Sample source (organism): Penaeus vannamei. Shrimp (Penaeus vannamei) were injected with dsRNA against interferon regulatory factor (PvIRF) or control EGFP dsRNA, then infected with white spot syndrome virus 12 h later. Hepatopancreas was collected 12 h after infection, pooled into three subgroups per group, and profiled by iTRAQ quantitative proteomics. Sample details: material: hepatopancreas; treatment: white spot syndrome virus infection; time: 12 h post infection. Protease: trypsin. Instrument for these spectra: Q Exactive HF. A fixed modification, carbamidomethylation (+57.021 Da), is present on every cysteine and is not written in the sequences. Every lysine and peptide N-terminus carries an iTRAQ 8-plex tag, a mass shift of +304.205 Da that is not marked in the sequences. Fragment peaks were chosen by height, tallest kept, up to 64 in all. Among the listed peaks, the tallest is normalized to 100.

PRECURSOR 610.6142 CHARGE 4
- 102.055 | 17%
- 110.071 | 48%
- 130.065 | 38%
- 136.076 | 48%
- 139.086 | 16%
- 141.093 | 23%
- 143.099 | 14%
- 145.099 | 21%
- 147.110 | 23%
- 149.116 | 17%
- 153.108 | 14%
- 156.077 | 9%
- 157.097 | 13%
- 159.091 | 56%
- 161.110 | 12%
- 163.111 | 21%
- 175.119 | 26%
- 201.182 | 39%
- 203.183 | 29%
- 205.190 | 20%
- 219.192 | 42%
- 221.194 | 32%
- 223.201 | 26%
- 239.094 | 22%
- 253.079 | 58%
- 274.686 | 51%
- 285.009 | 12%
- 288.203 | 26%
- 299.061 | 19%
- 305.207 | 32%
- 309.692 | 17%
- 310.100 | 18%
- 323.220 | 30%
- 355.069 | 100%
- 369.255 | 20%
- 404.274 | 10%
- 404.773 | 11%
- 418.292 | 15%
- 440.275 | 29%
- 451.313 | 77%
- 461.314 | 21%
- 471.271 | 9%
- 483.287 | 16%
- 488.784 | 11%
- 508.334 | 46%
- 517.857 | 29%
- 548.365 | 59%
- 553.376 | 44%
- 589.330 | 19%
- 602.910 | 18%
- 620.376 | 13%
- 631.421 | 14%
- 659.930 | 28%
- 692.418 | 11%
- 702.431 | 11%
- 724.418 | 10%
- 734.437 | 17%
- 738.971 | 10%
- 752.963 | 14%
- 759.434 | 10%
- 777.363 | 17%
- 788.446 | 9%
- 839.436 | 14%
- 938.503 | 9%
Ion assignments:
- y1 +K, 451.313
- y2 +P, 548.365
- y2^2, 274.686
- y4 +GS, 692.418
- b1^2 +K, 369.255
- b2^2 +A, 404.773
- b3^2 +I, 461.314
- b4^2 +L, 517.857
- b5^2 +A, 553.376
- b6^2 +V, 602.910
- b7^2 +G, 631.421
- b8^2 +G, 659.930
- b9^2 +W, 752.963
- y3-17^2, 309.692
- Imm-E, 102.055
- Imm-W, 159.091
- cleaved tag, 305.207
Call: KAILAVGGWNEGSPK, near certain
Molecular formula: C90[13C]21H183N28[15N]3O29
Monoisotopic mass: 2438.4414 Da
Share of listed intensity explained: 32%
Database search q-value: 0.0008
Peptide ends: one end was not made by the enzyme
Order not fixed by the main ion series: N10-E11, G12-S13